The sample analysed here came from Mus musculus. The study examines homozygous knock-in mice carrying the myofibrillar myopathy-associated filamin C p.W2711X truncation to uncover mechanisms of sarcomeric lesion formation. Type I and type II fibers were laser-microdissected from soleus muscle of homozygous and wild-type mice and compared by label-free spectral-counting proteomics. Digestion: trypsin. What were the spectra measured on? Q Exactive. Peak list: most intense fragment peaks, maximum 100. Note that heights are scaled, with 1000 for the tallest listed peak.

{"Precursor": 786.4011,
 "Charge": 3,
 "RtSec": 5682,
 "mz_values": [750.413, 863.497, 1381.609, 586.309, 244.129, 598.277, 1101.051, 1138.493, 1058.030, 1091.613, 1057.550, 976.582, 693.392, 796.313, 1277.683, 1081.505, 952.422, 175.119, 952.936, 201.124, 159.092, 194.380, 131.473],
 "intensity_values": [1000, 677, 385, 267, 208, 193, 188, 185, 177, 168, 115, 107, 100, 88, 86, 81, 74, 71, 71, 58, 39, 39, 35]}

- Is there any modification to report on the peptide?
  Yes, namely carbamidomethylation on the N-terminus.

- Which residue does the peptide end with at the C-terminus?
  R, that is, arginine.

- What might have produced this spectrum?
  - (cam)-VSWRPPADDGGADILGYILER | very likely

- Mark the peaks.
  y6 (750.413) | y7 (863.497) | b13 (1381.609) | b4 (586.309) | b2 (244.129) | b11(2+) (598.277) | y20(2+) (1101.051) | y9 (1091.613) | y8 (976.582) | y5 (693.392) | b9 (1081.505) | y1 (175.119) | imm(W) (159.092)

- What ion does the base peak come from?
  The ion y6 accounts for m/z 750.413: the last 6 residues (GYILER), charge 1+.

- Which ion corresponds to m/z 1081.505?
  The annotation at m/z 1081.505 is b9, which stands for the first 9 residues (VSWRPPADD), charge 1+.